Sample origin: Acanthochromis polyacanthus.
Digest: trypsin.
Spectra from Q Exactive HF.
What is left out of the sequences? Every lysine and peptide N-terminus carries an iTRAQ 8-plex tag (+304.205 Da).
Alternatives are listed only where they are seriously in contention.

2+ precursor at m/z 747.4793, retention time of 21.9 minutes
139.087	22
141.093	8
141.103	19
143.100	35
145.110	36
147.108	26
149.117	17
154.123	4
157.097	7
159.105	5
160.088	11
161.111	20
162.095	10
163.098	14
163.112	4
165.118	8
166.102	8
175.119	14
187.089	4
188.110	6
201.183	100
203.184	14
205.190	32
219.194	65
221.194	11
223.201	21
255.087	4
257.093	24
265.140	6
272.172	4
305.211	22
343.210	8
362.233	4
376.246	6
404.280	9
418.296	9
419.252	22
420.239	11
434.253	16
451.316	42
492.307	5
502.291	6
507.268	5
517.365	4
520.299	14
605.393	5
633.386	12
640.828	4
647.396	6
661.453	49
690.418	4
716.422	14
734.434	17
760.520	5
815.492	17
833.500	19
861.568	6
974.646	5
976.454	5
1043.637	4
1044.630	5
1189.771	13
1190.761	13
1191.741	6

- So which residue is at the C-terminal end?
  Lysine (K).

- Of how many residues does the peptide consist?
  Peptide length = 8 residues.

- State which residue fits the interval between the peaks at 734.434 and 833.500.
  The interval measures 99.066 and matches valine (V), residue mass 99.068.

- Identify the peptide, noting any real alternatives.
  NTITVPLK, probability 0.99

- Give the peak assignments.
  whole tag at 305.211, b1+ at 419.252, y1+ at 451.316, a2+ at 492.307, b2-H2O+ at 502.291, b2+ at 520.299, a3+ at 605.393, b3+ at 633.386, y3+ at 661.453, b4-H2O+ at 716.422, b4+ at 734.434, y4+ at 760.520, b5-H2O+ at 815.492, b5+ at 833.500, y5+ at 861.568, y6+ at 974.646, b7+ at 1043.637